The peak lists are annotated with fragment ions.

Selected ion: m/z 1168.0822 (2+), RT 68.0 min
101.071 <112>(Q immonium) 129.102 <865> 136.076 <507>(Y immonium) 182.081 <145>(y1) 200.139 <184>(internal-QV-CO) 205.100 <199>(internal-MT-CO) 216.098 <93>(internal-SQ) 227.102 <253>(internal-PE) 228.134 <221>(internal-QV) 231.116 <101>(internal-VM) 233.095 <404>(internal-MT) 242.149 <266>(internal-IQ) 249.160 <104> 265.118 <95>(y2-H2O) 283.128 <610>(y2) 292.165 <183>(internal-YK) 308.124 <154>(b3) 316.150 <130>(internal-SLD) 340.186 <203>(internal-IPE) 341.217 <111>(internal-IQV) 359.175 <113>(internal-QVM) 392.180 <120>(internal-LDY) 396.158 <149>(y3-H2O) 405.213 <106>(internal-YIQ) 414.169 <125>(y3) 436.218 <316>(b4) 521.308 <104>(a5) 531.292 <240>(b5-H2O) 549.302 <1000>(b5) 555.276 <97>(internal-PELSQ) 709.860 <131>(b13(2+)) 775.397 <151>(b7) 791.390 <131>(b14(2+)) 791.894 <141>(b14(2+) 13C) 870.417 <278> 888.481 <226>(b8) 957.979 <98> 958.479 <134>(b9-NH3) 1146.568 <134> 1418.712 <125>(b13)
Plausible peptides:
* SGYKIPELSQSLDYIQVMTY (99%)
Elemental formula: C106H163N23O34S | Theoretical neutral mass: 2334.1454 Da | Error: +1.9 ppm | Intensity explained: 83% | Measured neutral mass: 2334.150 Da | Residues whose order the peaks leave open: S1-Y3, P6-E7, S9-D13, I15-V17

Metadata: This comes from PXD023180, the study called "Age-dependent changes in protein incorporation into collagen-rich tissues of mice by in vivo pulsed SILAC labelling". Species sampled: Mus musculus. Recorded for this sample: treatment: pulsed SILAC heavy lysine diet. Digestion enzyme: trypsin. Precursors were fragmented using HCD.